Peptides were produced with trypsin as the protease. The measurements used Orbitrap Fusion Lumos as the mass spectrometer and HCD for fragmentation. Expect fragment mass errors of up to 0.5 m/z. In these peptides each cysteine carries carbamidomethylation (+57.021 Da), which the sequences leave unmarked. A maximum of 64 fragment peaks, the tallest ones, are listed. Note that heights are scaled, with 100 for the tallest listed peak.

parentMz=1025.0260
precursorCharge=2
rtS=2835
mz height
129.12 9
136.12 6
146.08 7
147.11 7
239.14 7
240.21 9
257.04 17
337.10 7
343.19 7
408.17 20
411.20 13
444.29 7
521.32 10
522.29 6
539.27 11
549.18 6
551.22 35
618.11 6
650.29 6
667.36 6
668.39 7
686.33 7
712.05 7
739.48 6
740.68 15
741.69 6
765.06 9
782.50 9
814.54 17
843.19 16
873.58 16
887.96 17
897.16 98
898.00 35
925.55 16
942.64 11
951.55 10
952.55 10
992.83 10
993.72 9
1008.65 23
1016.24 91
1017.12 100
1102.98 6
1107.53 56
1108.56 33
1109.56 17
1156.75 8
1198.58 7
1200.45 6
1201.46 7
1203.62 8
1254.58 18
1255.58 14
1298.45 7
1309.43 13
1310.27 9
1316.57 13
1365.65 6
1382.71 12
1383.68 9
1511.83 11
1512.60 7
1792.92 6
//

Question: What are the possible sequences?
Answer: QQPALEQFPEAAAHSTPVK [99%]

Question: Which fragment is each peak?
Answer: y1-18 = 129.12 | y1 = 147.11 | b2-18 = 239.14 | b2 = 257.04 | b3-17 = 337.10 | y3 = 343.19 | b4-17 = 408.17 | y4 = 444.29 | b5-17 = 521.32 | b6 = 667.36 | y6 = 668.39 | y7 = 739.48 | y17-18(2+) = 887.96 | y17(2+) = 897.16 | precursor-18(2+) = 1016.24 | y11 = 1107.53 | y11 isotope = 1108.56 | y12 = 1254.58 | y12 isotope = 1255.58 | y13-17 = 1365.65 | y13 = 1382.71 | y13 isotope = 1383.68 | y14 = 1511.83 | y17 = 1792.92

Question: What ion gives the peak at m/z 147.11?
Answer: m/z 147.11 corresponds to y1, i.e. the last residue (K), charge 1+.